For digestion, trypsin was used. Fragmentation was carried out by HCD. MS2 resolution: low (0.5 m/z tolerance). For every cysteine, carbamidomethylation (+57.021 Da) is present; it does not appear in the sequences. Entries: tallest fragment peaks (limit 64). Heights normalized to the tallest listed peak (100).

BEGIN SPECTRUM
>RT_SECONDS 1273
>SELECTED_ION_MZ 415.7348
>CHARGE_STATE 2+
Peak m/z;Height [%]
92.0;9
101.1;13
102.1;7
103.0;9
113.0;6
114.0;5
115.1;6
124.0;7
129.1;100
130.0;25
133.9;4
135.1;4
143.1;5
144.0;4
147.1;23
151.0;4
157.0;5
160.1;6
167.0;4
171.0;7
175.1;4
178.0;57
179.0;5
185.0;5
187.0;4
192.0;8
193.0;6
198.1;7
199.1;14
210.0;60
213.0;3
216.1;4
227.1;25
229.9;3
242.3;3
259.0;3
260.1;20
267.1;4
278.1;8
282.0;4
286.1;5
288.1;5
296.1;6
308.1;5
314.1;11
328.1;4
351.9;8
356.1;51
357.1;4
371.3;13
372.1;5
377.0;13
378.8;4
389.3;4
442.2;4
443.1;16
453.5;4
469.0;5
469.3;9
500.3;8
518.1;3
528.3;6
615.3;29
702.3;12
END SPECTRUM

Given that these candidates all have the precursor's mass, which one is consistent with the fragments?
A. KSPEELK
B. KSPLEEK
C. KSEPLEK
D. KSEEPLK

Choice A, KSPEELK.

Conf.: confident
Ion assignments: 101.1 (a1+) | 129.1 (y1-H2O+) | 147.1 (y1+) | 198.1 (b2-H2O+) | 199.1 (b2-NH3+) | 216.1 (b2+) | 260.1 (y2+) | 296.1 (b3-NH3+) | 371.3 (y3-H2O+) | 389.3 (y3+) | 442.2 (b4+) | 500.3 (y4-H2O+) | 518.1 (y4+) | 615.3 (y5+) | 702.3 (y6+)